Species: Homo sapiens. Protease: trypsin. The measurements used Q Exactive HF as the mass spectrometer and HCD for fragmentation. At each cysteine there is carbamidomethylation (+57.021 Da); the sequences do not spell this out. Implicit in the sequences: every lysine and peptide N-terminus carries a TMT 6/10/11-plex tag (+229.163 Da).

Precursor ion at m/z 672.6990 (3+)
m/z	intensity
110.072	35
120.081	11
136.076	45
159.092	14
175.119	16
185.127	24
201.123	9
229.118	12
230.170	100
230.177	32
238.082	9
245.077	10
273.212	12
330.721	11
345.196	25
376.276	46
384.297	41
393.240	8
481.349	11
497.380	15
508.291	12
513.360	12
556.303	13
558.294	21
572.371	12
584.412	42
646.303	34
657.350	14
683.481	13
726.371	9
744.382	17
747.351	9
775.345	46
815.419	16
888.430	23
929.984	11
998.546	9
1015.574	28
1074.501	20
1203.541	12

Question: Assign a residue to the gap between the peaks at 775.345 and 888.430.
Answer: The peaks are 113.085 apart, matching leucine or isoleucine (L/I) with residue mass 113.084.

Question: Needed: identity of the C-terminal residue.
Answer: K = lysine.

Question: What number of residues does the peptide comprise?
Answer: Length: 12 residues.

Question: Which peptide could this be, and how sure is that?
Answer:
#1 DWDEIIPEEQRK (confidence 99%)

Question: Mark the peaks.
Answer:
159.092	imm. W
230.170	intact tag
330.721	y3 2+
345.196	b1
376.276	y1
508.291	y6 2+
646.303	b3
747.351	a4
775.345	b4
888.430	b5
998.546	y6-NH3
1015.574	y6

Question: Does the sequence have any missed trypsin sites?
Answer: The number of missed sites is 1: after R11.

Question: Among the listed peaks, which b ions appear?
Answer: b1, b3, b4 and b5.